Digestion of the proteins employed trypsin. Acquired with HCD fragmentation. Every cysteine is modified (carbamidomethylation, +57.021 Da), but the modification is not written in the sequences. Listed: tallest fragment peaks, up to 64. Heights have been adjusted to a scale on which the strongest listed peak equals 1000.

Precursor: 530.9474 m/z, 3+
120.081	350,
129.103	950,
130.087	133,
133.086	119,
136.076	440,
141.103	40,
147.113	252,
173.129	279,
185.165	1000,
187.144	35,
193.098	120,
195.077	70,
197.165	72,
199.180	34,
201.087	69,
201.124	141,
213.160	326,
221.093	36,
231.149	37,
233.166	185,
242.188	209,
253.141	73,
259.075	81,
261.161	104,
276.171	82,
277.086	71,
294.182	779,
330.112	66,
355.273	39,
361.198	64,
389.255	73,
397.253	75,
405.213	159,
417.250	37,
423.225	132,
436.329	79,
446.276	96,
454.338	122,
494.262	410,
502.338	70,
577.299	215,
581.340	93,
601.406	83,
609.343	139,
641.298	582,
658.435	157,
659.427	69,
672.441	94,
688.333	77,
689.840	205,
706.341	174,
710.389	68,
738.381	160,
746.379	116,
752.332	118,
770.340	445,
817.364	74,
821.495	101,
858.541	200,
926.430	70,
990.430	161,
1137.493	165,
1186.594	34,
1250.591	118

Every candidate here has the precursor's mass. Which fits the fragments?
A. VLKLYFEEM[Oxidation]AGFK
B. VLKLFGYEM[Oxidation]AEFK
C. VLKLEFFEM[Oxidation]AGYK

The answer is B.

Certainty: 99%
Labelled peaks: 147.113: y1, 294.182: y2, 423.225: y3, 494.262: y4, 641.298: y5, 770.340: y6, 990.430: y8, 1137.493: y9, 689.840: y11^2, 746.379: y12^2, 213.160: b2, 454.338: b4, 601.406: b5, 658.435: b6, 821.495: b7, 129.103: y1-18, 130.087: y1-17, 276.171: y2-18, 405.213: y3-18, 577.299: y5-64, 706.341: y6-64, 752.332: y6-18, 926.430: y8-64, 436.329: b4-18, 185.165: a2, 193.098: internal GY-28, 201.087: internal AE, 221.093: internal GY, 233.166: internal LF-28, 242.188: internal LK, 259.075: internal EM[Oxidation]-18, 261.161: internal LF, 277.086: internal EM[Oxidation], 355.273: internal LKL, 389.255: internal KLF, 446.276: internal KLFG, 502.338: internal LKLF, 120.081: imm F, 136.076: imm Y